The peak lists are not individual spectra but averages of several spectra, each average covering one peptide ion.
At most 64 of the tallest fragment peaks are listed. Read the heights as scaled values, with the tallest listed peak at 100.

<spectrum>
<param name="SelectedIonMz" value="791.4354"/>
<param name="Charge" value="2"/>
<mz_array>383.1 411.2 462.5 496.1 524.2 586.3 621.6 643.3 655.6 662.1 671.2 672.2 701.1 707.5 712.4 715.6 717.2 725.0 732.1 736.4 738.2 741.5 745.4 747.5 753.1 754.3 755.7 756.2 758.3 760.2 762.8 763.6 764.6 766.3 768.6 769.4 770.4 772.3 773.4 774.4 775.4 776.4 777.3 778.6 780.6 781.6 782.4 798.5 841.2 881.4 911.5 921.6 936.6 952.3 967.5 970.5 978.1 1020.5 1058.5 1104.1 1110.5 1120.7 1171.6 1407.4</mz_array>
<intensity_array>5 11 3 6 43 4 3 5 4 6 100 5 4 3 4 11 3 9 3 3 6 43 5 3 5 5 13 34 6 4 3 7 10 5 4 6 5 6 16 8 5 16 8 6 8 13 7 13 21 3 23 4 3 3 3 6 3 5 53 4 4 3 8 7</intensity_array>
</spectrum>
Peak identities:
y7: 741.5
y8: 798.5
y9: 911.5
y10: 1058.5
y11: 1171.6
y11 2+: 586.3
b4: 411.2
b5: 524.2
b6: 671.2
b8: 841.2
b7-H2O: 766.3
a4: 383.1
a5: 496.1
a6: 643.3
b6 isotope: 672.2
Potential peptides:
1) Q(pyro)EGIIFIGPPSTAIR	99%
Chemical formula: C73H116N18O21
Calculated monoisotopic mass: 1580.8562 Da
Explained intensity: 52%
Bond coverage: 5 of 14

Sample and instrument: The sample was obtained from Rattus norvegicus. Fragmentation | CID. The fragment scans are low resolution (about ±0.5 m/z).